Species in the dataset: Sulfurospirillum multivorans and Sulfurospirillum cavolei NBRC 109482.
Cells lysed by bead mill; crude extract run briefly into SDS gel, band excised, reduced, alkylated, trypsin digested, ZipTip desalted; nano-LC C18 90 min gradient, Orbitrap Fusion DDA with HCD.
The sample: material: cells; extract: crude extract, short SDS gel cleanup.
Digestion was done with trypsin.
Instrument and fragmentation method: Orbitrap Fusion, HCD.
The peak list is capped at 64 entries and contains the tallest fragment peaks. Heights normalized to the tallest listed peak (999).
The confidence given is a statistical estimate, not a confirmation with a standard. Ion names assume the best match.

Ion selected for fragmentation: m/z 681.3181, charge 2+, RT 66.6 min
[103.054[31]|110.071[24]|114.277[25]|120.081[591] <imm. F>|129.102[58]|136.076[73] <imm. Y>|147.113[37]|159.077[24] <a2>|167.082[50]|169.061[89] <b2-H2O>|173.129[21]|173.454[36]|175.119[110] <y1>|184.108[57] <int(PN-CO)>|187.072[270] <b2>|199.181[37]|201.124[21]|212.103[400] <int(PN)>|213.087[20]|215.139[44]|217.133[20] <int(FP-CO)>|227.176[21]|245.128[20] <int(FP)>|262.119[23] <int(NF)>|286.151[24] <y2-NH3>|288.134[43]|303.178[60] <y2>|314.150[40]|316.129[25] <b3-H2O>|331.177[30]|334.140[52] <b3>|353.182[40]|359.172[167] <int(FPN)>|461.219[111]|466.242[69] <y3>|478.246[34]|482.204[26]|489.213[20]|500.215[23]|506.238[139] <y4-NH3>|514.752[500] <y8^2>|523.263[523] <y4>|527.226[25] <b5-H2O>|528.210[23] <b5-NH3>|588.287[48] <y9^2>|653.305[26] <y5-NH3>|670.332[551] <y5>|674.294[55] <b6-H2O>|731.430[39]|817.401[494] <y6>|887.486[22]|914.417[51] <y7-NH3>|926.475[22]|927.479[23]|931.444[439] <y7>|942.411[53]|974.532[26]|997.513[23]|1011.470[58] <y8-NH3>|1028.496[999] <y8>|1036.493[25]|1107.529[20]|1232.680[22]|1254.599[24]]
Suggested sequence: EGFPNFFGYQR [very strong, 99%]
Precursor error: +1.2 ppm
Explained intensity: 85%
Backbone bonds with an ion: 9 of 10
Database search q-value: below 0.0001
Observed mass: 1360.622 Da